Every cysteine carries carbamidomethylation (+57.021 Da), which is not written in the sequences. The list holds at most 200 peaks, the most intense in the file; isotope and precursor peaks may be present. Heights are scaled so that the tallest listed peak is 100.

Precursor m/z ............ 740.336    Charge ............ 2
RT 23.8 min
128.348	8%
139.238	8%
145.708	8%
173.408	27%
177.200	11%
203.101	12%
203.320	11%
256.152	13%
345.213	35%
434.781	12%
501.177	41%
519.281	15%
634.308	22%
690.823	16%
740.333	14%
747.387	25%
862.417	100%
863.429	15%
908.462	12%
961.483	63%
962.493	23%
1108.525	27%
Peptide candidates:
* EAGNM(ox)VDLDSSPTK: 99%
PTMs: oxidation on M5; Formula: C59H98N16O26S; Calculated mass: 1478.6559 Da; Share of listed intensity explained: 70%; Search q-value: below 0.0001; Protein match: Potassium-transporting ATPase ATP-binding subunit (kdpB2, A0A0D8FT20); Location: 541-554; Neutral mass: 1478.657 Da
Peak labels: y3 at 345.213, y5 at 519.281, y6 at 634.308, y7 at 747.387, y8 at 862.417, y9 at 961.483, y10 at 1108.525, b5-18 at 501.177, parent^2 at 740.333, y9+i at 962.493

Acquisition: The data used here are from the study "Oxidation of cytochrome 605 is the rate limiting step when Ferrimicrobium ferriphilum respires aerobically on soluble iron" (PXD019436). Organism: Ferrimicrobium acidiphilum DSM 19497. Recorded for this sample: strain: DSM 19497; material: cells. Enzymatic digestion was performed using trypsin. For these measurements the instrument was Orbitrap Fusion and fragmentation was done by HCD.